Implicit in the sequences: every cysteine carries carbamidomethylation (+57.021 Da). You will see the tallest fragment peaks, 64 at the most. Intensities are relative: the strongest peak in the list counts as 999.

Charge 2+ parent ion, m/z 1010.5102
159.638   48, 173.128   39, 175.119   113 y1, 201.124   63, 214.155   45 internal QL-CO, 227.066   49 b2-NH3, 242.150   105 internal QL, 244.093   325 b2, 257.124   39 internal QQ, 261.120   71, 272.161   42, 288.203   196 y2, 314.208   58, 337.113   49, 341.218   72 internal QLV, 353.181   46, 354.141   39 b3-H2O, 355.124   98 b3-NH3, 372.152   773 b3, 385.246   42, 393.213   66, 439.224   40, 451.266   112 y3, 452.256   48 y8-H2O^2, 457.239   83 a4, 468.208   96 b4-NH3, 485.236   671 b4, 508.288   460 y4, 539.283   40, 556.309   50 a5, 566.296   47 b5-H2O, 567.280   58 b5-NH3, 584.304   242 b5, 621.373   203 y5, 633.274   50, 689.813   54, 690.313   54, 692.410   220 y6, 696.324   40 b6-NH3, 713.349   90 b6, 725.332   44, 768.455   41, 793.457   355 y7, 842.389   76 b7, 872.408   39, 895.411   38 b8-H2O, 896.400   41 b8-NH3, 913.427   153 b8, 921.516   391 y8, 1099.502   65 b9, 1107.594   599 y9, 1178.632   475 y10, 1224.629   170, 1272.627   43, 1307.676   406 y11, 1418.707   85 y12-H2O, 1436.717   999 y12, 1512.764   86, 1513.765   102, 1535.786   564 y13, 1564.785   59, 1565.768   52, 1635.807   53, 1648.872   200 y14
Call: DQQLVEEAWQTALGYLR (99%)
Molecular formula: C90H138N24O29 | Mass error: -0.2 ppm | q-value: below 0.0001 | Precursor neutral mass: 2019.006 Da | Order not shown by the fragments: D1-Q2

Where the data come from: Sample conditions: organism: Synechococcus; treatment: cyanophage infection. Enzymatic digestion was performed using trypsin. Instrument used: Q Exactive. Fragmentation used: HCD.